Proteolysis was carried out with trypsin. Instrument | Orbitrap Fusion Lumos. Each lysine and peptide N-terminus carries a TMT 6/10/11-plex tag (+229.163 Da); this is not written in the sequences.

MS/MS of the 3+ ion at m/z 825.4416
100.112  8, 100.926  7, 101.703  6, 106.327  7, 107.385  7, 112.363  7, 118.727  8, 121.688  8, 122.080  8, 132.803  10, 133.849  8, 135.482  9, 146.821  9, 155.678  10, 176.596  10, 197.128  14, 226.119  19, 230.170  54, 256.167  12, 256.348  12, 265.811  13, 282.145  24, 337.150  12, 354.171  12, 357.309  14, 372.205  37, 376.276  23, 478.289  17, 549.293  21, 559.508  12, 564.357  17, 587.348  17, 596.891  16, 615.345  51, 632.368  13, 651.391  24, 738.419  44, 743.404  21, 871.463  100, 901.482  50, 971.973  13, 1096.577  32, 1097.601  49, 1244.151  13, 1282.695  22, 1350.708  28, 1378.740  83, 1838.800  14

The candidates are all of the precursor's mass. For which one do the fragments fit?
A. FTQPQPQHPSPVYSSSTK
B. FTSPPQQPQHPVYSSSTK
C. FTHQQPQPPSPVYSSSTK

The peptide is FTHQQPQPPSPVYSSSTK (C). Tally of matched b and y ions: 7 for A, 7 for B and 13 for C.

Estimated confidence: 0.99
Fragment assignments: b5 at 871.463 | y11 at 1378.740 | whole tag at 230.170 | b3 at 615.345 | y6 at 901.482 | y8 at 1097.601 | y5 at 738.419 | b4++ at 372.205 | b7 at 1096.577 | y4 at 651.391 | PPS internal at 282.145 | y1 at 376.276 | b4 at 743.404 | QP internal at 226.119 | y3 at 564.357 | b2 at 478.289 | a3 at 587.348 | PV internal at 197.128